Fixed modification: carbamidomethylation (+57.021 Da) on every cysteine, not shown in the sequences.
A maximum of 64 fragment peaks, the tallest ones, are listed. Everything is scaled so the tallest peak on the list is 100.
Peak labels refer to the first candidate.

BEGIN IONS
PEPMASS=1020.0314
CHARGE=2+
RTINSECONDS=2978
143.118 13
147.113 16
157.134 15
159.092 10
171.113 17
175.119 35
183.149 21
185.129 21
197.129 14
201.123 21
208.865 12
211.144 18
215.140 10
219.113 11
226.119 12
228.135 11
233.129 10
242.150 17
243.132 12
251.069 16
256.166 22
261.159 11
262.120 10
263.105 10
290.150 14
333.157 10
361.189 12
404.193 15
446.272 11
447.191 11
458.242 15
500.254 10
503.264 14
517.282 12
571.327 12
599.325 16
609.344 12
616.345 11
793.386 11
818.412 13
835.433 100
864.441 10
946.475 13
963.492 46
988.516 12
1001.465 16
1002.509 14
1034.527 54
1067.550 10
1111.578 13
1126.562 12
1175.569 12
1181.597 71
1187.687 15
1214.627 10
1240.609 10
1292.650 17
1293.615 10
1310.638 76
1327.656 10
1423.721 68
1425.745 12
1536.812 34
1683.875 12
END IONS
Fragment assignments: {"y(7)": 835.433, "y(11)": 1310.638, "y(10)": 1181.597, "y(12)": 1423.721, "y(9)": 1034.527, "y(8)": 963.492, "y(1)": 175.119, "y(13)": 1536.812, "internal-AL": 185.129, "b(2)": 171.113, "b(3)": 242.150, "b(6)-NH3": 599.325, "internal-AANF": 404.193, "internal-AL-CO": 157.134, "b(5)": 503.264, "a(2)": 143.118, "y(7)-NH3": 818.412, "internal-LE": 243.132, "y(14)": 1683.875, "internal-QP": 226.119, "b(9)-NH3": 988.516, "internal-FA": 219.113, "b(6)": 616.345, "internal-FL": 261.159, "y(4)": 446.272, "internal-LE-CO": 215.140, "y(11)-NH3": 1293.615, "internal-ANF": 333.157, "internal-NF": 262.120}
Interpretation: VAANFLLEFAQPEYSALR, secure, 99%
Elemental formula: C95H143N23O27
Precursor mass error: -2.0 ppm
Backbone bonds with an ion: 12 of 17
Neutral mass: 2038.048 Da

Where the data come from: The analysed material came from Pocillopora acuta. The sample: material: whole larvae (pool of 10); time: stage 4 settler. Protease used: trypsin. Mass spectrometer: Q Exactive HF. Fragmentation method: HCD.